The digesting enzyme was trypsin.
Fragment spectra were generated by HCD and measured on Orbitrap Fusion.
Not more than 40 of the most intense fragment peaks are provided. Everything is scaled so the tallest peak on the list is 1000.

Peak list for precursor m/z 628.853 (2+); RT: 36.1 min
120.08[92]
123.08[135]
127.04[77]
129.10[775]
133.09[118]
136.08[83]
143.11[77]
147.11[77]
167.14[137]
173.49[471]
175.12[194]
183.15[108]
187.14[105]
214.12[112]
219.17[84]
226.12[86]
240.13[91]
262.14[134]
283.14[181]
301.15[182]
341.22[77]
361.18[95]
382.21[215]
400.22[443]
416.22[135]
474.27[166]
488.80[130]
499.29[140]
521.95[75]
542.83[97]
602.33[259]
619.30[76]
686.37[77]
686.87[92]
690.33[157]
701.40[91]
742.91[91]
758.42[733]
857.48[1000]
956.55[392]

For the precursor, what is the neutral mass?
1255.691 Da, found by subtracting 1.00728 from the m/z and multiplying the difference by 2.

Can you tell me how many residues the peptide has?
Residues: 12.

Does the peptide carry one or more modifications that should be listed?
No, there is none to report.

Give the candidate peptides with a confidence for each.
- GDKVVGVQLADR - 0.99

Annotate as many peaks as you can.
y1: 175.12
b3-H2O: 283.14
b3: 301.15
internal VQL: 341.22
y3: 361.18
b4-H2O: 382.21
b4: 400.22
y4: 474.27
b5: 499.29
y10++: 542.83
y5: 602.33
y6: 701.40
y7: 758.42
y8: 857.48
y9: 956.55

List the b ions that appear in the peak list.
b3, b4 and b5.

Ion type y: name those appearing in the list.
y1, y3, y4, y5, y6, y7, y8, y9 and y10.

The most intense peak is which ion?
It is y8 at m/z 857.48: the last 8 residues (VGVQLADR), charge 1+.